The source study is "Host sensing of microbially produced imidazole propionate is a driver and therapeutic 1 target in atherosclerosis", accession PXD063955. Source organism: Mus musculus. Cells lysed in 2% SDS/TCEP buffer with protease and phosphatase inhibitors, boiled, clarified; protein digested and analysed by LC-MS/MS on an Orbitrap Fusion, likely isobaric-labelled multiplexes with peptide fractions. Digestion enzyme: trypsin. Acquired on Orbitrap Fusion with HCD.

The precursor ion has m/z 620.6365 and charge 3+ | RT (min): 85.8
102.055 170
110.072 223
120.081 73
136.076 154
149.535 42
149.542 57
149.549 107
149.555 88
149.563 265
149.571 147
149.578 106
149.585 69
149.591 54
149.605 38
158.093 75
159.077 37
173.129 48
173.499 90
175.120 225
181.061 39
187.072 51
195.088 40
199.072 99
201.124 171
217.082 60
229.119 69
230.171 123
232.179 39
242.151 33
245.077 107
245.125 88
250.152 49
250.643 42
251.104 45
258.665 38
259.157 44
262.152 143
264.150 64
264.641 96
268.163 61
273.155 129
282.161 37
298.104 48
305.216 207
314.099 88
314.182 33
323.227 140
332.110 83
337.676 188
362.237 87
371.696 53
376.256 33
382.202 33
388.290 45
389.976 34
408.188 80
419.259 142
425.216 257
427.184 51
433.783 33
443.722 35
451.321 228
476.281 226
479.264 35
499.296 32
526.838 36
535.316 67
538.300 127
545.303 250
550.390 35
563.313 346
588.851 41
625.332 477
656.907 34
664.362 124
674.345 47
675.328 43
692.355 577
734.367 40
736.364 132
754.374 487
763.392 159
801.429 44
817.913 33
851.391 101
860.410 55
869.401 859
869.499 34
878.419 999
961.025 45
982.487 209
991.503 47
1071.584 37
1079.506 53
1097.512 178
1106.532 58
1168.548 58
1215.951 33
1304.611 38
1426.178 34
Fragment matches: b6 = 878.419, y7 = 869.401, b4 = 692.355, y6 = 754.374, y5 = 625.332, b3 = 563.313, y3 = 425.216, b3-H2O = 545.303, b2 = 476.281, y1 = 175.120, y8 = 982.487, cleaved tag = 305.216, y9 = 1097.512, int SL = 201.124, immonium E = 102.055, b5 = 763.392, immonium Y = 136.076, y2 = 262.152, b1 = 419.259, y6-H2O = 736.364, y4 = 538.300, a4 = 664.362, int DE = 245.077, y7-H2O = 851.391, int SE-H2O = 199.072, int DES-H2O = 314.099, y2-NH3 = 245.125, int DES = 332.110, y3-NH3 = 408.188, y1-NH3 = 158.093, int DI = 229.119, a3 = 535.316, int SE = 217.082, b8 = 1106.532, y10 = 1168.548, b6-H2O = 860.410, y9-H2O = 1079.506, int AD = 187.072, int SL-CO = 173.129, b4-H2O = 674.345, b7 = 991.503, int YS = 251.104, b4-NH3 = 675.328, int AD-CO = 159.077
Putative peptide: [+304.2071]-NGSEADIDESLYSR 99%
Modified residues: a TMTpro tag on the N-terminus | Chemical formula: C71[13C]7H123N19[15N]2O31 | Mass error: +0.4 ppm | Intensity explained: 68% | Bonds covered: 13 of 13 | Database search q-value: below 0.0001 | Source protein: Ubiquitin-like modifier-activating enzyme 1 (Uba1, Q02053) | Location: 44-57 | Species: Mus musculus | Measured neutral mass: 1858.888 Da | Order not shown by the fragments: none